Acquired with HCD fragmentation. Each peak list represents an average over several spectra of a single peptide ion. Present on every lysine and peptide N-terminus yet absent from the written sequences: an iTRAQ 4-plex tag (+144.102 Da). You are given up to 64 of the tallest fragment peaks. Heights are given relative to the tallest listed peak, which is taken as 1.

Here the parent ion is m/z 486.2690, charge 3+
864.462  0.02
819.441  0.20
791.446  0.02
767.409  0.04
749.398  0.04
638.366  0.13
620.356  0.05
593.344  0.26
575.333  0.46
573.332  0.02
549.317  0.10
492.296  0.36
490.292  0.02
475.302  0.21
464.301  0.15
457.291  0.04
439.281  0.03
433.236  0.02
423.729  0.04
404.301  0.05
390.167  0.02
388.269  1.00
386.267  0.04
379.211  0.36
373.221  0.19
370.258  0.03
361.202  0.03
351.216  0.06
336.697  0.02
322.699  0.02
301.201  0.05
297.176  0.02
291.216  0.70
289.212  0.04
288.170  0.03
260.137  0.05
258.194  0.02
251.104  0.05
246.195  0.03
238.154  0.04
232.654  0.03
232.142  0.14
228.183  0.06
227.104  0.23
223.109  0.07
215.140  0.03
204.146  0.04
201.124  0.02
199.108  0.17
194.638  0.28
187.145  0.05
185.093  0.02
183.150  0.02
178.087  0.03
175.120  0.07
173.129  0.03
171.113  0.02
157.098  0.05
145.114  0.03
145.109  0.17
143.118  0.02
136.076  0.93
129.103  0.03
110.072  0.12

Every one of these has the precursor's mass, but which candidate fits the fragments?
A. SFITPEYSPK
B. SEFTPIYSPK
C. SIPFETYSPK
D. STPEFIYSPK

The answer is SFITPEYSPK, option A.

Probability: 99%
Fragment matches: y1+ at 291.216, y2+ at 388.269, y2++ at 194.638, y3+ at 475.302, y3++ at 238.154, y4+ at 638.366, y5+ at 767.409, y6+ at 864.462, b1+ at 232.142, b2+ at 379.211, b3+ at 492.296, b4+ at 593.344, b6+ at 819.441, y2-H2O+ at 370.258, y3-H2O+ at 457.291, y4-H2O+ at 620.356, y5-H2O+ at 749.398, y6-H2O++ at 423.729, b2-H2O+ at 361.202, b4-H2O+ at 575.333, a1+ at 204.146, a2+ at 351.216, a3+ at 464.301, a6+ at 791.446, internal-SP-CO at 157.098, internal-TP-CO at 171.113, internal-SP at 185.093, internal-IT-CO at 187.145, internal-TP at 199.108, internal-IT at 215.140, internal-YS-CO at 223.109, internal-PE at 227.104, internal-YS at 251.104, internal-PEY at 390.167, Imm-Y at 136.076, whole tag at 145.109